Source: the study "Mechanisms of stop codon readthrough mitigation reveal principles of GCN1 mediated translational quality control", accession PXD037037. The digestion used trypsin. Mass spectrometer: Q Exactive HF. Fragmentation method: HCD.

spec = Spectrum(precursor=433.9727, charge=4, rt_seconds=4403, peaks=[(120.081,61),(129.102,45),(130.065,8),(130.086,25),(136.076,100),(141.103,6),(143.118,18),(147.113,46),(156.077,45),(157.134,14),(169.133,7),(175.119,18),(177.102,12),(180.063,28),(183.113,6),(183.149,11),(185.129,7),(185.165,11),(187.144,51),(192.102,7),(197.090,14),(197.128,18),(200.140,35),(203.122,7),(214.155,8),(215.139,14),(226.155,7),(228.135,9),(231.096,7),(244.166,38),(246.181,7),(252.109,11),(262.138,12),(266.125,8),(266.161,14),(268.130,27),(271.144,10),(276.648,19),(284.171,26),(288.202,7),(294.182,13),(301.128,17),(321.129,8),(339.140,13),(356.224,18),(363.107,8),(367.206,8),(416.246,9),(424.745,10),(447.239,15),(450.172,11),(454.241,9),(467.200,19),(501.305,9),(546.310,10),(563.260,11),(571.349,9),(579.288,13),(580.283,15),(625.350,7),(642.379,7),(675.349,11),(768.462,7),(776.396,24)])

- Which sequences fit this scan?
  SNHQLYTLTEVYHK (confidence 0.99)

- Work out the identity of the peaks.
  - y_1 +K, 147.113
- y_2 +H, 284.171
- y_3 +Y, 447.239
- y_4 +V, 546.310
- y_5 +E, 675.349
- y_6 +T, 776.396
- b_3 +SNH, 339.140
- b_4 +Q, 467.200
- b_5 +L, 580.283
- y_1-H2O, 129.102
- y_1-NH3, 130.086
- y_2-H2O, 266.161
- b_3-H2O, 321.129
- b_4-NH3, 450.172
- b_5-NH3, 563.260
- imm Y, 136.076